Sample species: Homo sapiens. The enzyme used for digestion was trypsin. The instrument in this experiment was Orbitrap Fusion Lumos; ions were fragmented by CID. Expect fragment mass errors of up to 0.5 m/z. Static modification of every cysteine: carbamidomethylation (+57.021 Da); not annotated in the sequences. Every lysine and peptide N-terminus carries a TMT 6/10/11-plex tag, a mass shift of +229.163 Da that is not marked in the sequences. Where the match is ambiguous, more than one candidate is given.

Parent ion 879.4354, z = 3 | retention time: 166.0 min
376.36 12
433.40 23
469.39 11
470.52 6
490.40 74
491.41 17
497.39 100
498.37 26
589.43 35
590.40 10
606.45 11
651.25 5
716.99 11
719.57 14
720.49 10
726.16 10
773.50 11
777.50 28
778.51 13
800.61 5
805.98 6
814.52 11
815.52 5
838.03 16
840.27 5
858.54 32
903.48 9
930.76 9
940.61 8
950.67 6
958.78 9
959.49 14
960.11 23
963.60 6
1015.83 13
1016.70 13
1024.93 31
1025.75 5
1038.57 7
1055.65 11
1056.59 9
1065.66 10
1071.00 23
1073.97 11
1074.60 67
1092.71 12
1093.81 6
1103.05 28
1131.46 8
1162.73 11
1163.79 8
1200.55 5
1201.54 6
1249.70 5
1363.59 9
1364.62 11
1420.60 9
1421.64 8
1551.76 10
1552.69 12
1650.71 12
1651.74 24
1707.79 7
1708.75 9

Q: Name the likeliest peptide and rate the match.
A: GPIPGYGSGFSSGGMDYGMVGGK
Reliability: very high, 99%

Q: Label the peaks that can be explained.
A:
ion	m/z
y1	376.36
y2	433.40
y3	490.40
y4	589.43
y5	720.49
y6	777.50
y8	1055.65
b3	497.39
b6	814.52
b10	1162.73
b11	1249.70
b14^2	726.16
b17^2	930.76
b19^2	1024.93
b20^2	1073.97
b22^2	1131.46
y8-NH3	1038.57
b14-H2O^2	716.99
a3	469.39
y3 iso1	491.41
b3 iso1	498.37
y4 iso1	590.40
y6 iso1	778.51
b6 iso1	815.52
y8 iso1	1056.59
b10 iso1	1163.79

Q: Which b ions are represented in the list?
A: b3, b6, b10, b11, b14, b17, b19, b20 and b22.

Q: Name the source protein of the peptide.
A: Trinucleotide repeat-containing gene 6B protein (TNRC6B, Q9UPQ9), residues 1366 to 1388.